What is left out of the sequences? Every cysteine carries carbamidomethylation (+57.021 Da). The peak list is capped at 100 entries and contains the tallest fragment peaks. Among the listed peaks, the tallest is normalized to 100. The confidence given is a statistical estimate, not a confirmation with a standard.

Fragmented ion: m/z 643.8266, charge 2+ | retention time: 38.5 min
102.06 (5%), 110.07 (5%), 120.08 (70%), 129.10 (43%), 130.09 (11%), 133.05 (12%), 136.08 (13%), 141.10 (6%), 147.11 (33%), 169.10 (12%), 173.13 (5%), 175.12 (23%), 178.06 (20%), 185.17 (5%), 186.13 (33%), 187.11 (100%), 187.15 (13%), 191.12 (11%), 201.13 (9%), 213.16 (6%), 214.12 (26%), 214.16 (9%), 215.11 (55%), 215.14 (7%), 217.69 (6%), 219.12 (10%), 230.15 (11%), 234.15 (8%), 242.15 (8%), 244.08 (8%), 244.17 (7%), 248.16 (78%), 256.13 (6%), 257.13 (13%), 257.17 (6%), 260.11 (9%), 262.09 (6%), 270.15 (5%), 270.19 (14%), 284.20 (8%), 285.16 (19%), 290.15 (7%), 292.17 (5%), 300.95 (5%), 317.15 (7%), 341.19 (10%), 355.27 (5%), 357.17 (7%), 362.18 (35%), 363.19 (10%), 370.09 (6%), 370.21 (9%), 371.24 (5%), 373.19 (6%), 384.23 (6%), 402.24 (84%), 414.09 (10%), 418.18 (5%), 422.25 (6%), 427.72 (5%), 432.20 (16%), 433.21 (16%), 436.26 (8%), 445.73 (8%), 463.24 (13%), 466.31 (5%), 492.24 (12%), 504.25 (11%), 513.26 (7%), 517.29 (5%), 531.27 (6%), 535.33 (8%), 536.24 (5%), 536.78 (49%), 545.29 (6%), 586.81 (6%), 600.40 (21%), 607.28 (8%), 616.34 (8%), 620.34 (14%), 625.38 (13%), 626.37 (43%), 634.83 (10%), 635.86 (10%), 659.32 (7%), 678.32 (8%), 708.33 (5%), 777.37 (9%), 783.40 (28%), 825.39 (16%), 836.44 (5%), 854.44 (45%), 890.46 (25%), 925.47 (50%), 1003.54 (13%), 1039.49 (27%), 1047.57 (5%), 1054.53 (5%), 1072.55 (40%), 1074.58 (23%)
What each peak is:
ion	m/z
y1 +K	147.11
y2 +T	248.16
y4 +ED	492.24
y5 +K	620.34
y6 +Y	783.40
y7 +A	854.44
y7 2+	427.72
y8 +A	925.47
y8 2+	463.24
y9 +F	1072.55
y9 2+	536.78
b2 +DV	215.11
b3 +F	362.18
b4 +A	433.21
b5 +A	504.25
b9	1039.49
y1-H2O	129.10
y1-NH3	130.09
y2-H2O	230.15
y9-H2O	1054.53
a2	187.11
prec-H2O 2+	634.83
int. FA-CO	191.12
int. FA	219.12
int. FAA	290.15
int. YK	292.17
int. YKED	536.24
Imm-E	102.06
Imm-F	120.08
Imm-Y	136.08
Sequence: DVFAAYKEDTK, 99%
Molecular formula: C58H87N13O20; Precursor mass error: +15.2 ppm; Bond coverage: 8 of 10; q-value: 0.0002; Source protein: peptidylprolyl isomerase (BTBSAS_90081, A0A1D2KYS8); Position in protein: 292-302; Residues the ladder does not order: D1-V2, E8-D9

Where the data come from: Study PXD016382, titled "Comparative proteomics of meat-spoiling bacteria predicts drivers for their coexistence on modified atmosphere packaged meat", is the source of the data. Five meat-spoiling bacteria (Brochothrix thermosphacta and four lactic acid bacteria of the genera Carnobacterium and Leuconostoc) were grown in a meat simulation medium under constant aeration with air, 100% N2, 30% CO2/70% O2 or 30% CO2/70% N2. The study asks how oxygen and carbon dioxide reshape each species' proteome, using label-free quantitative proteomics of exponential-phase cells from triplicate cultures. Protease for the digest: trypsin. Recorded with HCD fragmentation (instrument: Q Exactive HF-X).